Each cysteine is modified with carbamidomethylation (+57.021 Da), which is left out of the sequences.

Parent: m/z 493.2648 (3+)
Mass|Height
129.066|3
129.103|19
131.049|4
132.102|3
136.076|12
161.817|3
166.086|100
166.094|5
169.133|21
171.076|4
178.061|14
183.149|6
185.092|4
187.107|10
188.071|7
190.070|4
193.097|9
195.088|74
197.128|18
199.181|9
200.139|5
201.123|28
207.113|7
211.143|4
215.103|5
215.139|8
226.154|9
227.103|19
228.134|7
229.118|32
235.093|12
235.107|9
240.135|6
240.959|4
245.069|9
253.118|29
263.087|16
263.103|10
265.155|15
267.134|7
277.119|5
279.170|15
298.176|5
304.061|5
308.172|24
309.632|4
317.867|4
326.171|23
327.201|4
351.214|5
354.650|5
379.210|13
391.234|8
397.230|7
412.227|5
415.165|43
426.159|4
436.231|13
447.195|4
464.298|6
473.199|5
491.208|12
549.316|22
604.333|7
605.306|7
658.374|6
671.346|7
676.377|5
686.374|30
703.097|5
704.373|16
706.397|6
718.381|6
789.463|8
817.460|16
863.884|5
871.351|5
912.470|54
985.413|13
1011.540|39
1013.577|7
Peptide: GHIGALHPEVITSF
Confidence: 0.99
Other contenders: none in contention
Modifications: none | Formula: C68H104N18O19 | Mass error: +0.0 ppm | Backbone bonds with an ion: 9 of 13 | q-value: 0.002 | Protein: Phenylalanine--tRNA ligase beta subunit (fars-3, Q19713) | Position in protein: 561-574 | Neutral mass: 1476.773 Da | Stretches of unproven order: G1-H2, G4-A5, P8-E9, I11-T12
Peak labels: 166.086 y1, 253.118 y2, 195.088 b2, 308.172 b3, 436.231 b5, 549.316 b6, 686.374 b7, 912.470 b9, 1011.540 b10, 235.107 y2-H2O, 604.333 b12-H2O(2+), 326.171 internal PEV, 379.210 internal HIGA

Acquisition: Sampled organism(s): Caenorhabditis elegans. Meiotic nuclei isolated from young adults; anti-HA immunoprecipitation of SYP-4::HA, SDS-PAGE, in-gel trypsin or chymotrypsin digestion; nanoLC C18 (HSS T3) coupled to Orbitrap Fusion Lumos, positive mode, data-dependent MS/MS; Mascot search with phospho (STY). Digestion was done with chymotrypsin.